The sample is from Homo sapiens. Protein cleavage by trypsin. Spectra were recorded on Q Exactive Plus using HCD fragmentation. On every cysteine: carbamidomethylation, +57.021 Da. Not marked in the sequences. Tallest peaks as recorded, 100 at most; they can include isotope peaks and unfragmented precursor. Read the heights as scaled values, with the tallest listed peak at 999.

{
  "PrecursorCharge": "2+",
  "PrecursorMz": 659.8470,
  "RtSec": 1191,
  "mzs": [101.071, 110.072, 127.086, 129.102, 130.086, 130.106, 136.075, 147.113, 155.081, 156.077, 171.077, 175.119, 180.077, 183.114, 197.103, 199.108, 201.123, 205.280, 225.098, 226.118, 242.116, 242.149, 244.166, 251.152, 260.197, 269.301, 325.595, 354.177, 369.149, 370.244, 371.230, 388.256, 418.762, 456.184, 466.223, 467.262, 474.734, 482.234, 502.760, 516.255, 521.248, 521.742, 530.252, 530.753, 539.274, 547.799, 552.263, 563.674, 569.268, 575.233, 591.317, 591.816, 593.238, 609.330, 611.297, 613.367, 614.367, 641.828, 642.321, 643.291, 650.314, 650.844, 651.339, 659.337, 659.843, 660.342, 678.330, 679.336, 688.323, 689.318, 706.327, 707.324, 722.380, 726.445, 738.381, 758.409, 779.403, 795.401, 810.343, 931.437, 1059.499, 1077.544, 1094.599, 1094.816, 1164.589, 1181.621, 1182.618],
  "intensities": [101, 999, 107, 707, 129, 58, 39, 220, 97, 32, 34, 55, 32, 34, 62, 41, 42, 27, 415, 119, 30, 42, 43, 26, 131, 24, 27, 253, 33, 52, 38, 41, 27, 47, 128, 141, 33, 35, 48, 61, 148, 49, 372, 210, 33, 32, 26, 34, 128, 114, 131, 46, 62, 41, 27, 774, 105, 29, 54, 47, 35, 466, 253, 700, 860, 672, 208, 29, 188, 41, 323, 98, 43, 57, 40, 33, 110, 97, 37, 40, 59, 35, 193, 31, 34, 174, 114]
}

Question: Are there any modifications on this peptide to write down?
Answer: No reportable modification.

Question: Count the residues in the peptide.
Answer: 12 residues in total.

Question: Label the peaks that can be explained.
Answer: 147.113 = y1 +K, 260.197 = y2 +L, 388.256 = y3 +Q, 613.367 = y5 +PQ, 726.445 = y6 +L, 1094.599 = y10, 547.799 = y10++, 1181.621 = y11 +S, 591.317 = y11++, 225.098 = b2 +HS, 369.149 = b4 +GS, 456.184 = b5 +S, 593.238 = b6 +H, 706.327 = b7 +L, 931.437 = b9 +PQ, 466.223 = b9++, 1059.499 = b10 +Q, 530.252 = b10++, 129.102 = y1-H2O, 130.086 = y1-NH3, 370.244 = y3-H2O, 371.230 = y3-NH3, 467.262 = y8-NH3++, 575.233 = b6-H2O, 688.323 = b7-H2O, 521.248 = b10-H2O++, 521.742 = b10-NH3++, 197.103 = a2, 678.330 = a7, 650.844 = precursor-H2O++, 659.843 = precursor++, 226.118 = int. PQ, 242.149 = int. QL, 251.152 = int. HL, 354.177 = int. PQQ, 101.071 = imm. Q, 110.072 = imm. H, 130.106 = y1-H2O iso1, 530.753 = b10++ iso1, 591.816 = y11++ iso1, 614.367 = y5 iso1, 660.342 = precursor++ iso1, 679.336 = a7 iso1, 1182.618 = y11 iso1

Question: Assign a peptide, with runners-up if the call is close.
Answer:
1. HSGSSHLPQQLK - secure, 99%